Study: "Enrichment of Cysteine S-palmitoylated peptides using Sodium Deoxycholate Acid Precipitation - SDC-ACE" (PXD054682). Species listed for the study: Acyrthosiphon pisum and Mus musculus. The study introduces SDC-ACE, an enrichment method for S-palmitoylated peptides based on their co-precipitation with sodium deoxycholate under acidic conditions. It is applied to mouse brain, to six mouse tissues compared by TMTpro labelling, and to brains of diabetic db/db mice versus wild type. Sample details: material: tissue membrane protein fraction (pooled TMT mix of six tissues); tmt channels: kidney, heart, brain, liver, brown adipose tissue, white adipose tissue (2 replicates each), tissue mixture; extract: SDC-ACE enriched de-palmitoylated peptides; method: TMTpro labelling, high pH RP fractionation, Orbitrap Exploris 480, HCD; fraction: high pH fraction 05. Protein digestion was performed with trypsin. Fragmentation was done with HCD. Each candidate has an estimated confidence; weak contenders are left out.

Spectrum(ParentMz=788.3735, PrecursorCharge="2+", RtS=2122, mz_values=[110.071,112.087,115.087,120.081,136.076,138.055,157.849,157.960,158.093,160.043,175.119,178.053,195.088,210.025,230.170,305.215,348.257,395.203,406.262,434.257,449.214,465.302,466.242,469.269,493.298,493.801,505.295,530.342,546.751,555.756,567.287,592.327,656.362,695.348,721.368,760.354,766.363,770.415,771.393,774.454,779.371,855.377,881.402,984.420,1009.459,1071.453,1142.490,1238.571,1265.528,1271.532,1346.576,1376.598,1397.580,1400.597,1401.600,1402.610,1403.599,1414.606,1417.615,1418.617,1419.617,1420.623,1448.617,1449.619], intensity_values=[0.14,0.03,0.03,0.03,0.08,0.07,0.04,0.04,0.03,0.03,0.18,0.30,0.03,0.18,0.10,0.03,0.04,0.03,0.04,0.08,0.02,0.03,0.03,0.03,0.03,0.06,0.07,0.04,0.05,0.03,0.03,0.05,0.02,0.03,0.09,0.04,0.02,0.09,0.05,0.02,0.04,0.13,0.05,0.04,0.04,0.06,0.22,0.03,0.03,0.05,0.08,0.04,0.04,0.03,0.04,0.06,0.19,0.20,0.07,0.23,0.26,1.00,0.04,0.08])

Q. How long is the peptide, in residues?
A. 11 residues.

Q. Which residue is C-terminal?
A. That is arginine (R).

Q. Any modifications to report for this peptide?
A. Modified: yes (a TMTpro tag on the N-terminus and carbamidomethylation on C5).

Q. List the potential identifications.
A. [+304.2071]-EASEC[+57.0215]QTAGYR
Estimated probability: 0.99

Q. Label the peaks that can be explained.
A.
m/z 112.09: Imm-R-NH3
m/z 136.08: Imm-Y
m/z 158.09: y1-NH3
m/z 175.12: y1
m/z 305.22: intact tag
m/z 395.20: y3
m/z 406.26: a1
m/z 434.26: b1
m/z 449.21: y4-NH3
m/z 466.24: y4
m/z 505.30: b2
m/z 567.29: y5
m/z 592.33: b3
m/z 695.35: y6
m/z 721.37: b4
m/z 779.37: p-H2O++
m/z 855.38: y7
m/z 881.40: b5
m/z 984.42: y8
m/z 1009.46: b6
m/z 1071.45: y9
m/z 1142.49: y10
m/z 1238.57: b9